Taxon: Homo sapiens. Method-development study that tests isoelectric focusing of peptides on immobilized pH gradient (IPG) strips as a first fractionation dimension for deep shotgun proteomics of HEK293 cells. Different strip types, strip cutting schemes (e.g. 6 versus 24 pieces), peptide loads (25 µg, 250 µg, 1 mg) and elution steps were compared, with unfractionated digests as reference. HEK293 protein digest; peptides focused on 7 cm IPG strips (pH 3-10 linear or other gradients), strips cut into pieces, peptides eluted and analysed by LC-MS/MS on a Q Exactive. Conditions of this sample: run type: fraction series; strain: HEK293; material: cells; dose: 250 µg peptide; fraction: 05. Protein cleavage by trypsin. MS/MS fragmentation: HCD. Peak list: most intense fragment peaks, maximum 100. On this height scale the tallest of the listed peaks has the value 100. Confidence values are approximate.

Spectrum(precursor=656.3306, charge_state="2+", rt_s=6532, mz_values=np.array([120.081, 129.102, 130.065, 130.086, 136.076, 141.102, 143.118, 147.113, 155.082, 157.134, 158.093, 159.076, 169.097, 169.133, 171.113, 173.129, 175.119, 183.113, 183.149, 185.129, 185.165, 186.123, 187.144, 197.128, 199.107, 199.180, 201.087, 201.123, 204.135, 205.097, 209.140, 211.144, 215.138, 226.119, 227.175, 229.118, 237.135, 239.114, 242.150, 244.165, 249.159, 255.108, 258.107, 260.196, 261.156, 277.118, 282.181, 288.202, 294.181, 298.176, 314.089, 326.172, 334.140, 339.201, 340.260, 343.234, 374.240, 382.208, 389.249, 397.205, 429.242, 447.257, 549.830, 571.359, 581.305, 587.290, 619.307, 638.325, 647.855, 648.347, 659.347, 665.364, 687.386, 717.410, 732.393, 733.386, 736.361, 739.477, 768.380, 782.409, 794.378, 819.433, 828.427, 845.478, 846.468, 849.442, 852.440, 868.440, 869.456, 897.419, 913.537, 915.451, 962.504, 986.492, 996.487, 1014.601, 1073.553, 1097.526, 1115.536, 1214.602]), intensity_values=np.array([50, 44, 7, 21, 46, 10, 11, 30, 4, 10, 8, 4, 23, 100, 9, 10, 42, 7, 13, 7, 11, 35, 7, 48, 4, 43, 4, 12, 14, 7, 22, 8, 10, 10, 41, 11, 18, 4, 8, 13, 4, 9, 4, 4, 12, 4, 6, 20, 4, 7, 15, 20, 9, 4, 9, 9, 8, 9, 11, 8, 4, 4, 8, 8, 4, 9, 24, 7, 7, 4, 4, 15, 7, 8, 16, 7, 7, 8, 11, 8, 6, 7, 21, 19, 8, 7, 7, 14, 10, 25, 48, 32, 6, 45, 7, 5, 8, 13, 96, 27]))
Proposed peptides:
  PVQ[Deamidated]ASYFETLR: 0.99
Monoisotopic mass: 1310.6507 Da; Matched intensity: 43%; Bonds covered: 10 of 10; Source protein: Diphosphoinositol polyphosphate phosphohydrolase 1 (NUDT3, O95989); Organism: Homo sapiens; Neutral mass: 1310.647 Da; Stretches of unproven order: none
Assigned peaks:
| m/z | ion |
|---|---|
| 120.081 | F immonium |
| 136.076 | Y immonium |
| 158.093 | y1-NH3 |
| 159.076 | int. AS |
| 169.133 | a2 |
| 175.119 | y1 |
| 187.144 | int. TL-CO |
| 197.128 | b2 |
| 201.087 | int. Q[Deamidated]A |
| 201.123 | int. VQ[Deamidated]-CO |
| 215.138 | int. TL |
| 229.118 | int. VQ[Deamidated] |
| 277.118 | int. FE |
| 288.202 | y2 |
| 298.176 | a3 |
| 326.172 | b3 |
| 389.249 | y3 |
| 397.205 | b4 |
| 665.364 | y5 |
| 794.378 | b7 |
| 828.427 | y6 |
| 915.451 | y7 |
| 986.492 | y8 |
| 1097.526 | y9-H2O |
| 1115.536 | y9 |
| 1214.602 | y10 |